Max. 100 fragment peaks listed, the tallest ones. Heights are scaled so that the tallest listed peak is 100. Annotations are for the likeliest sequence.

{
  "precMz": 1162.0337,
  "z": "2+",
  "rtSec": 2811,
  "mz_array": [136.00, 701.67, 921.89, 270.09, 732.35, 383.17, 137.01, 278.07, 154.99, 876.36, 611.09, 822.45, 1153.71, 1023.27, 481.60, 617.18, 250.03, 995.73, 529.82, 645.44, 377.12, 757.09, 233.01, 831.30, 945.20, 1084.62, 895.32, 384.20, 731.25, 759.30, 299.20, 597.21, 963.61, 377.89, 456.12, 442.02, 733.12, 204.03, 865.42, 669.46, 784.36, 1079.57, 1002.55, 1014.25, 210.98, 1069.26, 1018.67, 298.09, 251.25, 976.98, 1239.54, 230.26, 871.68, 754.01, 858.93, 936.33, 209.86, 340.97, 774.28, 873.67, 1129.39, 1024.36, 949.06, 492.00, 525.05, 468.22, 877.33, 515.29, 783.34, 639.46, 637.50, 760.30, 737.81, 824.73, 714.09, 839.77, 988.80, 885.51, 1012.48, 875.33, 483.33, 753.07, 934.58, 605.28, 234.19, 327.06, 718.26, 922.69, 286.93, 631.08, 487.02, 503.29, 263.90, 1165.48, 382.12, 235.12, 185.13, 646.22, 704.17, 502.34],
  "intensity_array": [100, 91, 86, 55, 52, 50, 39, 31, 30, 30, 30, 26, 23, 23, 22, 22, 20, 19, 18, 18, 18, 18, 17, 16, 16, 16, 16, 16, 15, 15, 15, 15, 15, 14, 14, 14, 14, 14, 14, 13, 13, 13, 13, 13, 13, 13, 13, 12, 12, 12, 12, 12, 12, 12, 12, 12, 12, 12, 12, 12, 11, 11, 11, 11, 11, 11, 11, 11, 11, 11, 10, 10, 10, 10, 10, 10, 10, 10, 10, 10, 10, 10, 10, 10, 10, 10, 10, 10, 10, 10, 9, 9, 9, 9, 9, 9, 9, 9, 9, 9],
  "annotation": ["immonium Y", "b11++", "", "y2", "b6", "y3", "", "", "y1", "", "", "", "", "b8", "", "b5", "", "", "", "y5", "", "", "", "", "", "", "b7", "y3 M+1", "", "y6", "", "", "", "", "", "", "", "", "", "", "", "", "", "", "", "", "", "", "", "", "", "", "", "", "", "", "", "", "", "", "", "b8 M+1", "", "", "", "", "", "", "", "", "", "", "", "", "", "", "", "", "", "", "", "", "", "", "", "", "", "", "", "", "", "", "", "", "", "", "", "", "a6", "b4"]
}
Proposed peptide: R[+10.0083]ATYDDYQTNYYNYVIDK[+8.0142], 99%
PTMs: a heavy SILAC label on R1 and a heavy SILAC label on K18
Elemental formula: C92[13C]12H145N19[15N]6O35
Mass error: -1.3 ppm
Matched intensity: 30%
Backbone bonds with an ion: 11 of 17
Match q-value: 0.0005
Protein: Glucose-signaling factor 2 (GSF2, Q04697)
Protein positions: 253-270
Neutral mass: 2322.053 Da
Order not fixed by the main ion series: R1-Y4, T9-Y11, Y14-V15

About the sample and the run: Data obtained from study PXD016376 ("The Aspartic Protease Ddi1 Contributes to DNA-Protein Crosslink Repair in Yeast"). Biological source: Saccharomyces cerevisiae. Experimental condition: material: chromatin fraction. Enzyme used for proteolysis: trypsin. The instrument was Orbitrap Fusion, and the fragmentation method was HCD. Low-resolution MS/MS; allow 0.5 m/z on fragment masses.